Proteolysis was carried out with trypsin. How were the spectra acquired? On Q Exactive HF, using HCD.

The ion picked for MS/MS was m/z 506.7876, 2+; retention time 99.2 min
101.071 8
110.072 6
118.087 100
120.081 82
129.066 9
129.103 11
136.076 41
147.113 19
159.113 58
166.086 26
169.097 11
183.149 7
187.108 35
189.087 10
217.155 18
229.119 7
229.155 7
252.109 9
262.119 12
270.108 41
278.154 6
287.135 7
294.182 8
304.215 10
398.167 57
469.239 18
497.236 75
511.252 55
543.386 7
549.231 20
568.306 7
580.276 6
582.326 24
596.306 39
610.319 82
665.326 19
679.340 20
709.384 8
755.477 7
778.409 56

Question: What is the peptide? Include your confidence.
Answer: IPGDQVVSVV, 0.99

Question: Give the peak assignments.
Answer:
* 118.087 = y1
* 610.319 = b6
* 497.236 = int. PGDQV
* 398.167 = int. PGDQ
* 778.409 = b8-H2O
* 511.252 = b5
* 270.108 = int. PGD
* 596.306 = int. PGDQVV
* 582.326 = a6
* 217.155 = y2
* 709.384 = b7
* 101.071 = Imm-Q
* 183.149 = a2

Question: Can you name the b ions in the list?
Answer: b5, b6 and b7.